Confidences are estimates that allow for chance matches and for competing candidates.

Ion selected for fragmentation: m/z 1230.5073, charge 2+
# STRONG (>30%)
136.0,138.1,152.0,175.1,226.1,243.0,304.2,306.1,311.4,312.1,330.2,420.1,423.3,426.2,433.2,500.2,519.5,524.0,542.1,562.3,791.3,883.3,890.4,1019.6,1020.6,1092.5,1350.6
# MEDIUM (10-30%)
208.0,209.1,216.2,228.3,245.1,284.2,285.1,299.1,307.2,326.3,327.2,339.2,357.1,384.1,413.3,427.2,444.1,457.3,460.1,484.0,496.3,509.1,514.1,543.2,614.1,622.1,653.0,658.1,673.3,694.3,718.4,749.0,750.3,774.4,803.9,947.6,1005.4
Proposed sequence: LNQSGAS(ph)VGTDEESDVTQEEER
Confidence in the match: 0.75
Other candidates: LNQSGASVGT(ph)DEESDVTQEEER [0.15]; LNQS(ph)GASVGTDEESDVTQEEER [0.10]
The site of the modification is ambiguous.
Source protein: E3 SUMO-protein ligase RanBP2 (Ranbp2, Q9ERU9); Residues: 2121-2142; Neutral mass: 2459.000 Da
Fragment assignments, assuming the first:
y1 175.1
b2 228.3
y2 304.2
b3-NH3 339.2
b4-NH3 426.2
y3 433.2
b5 500.2
y4 562.3
y5-NH3 673.3
y6-NH3 774.4
y6 791.3
y7 890.4
y8 1005.4
y9 1092.5
y11 1350.6

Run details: Species of origin: Mus musculus. The data come from Orbitrap Fusion Lumos. Fragment m/z values are accurate only to about 0.5.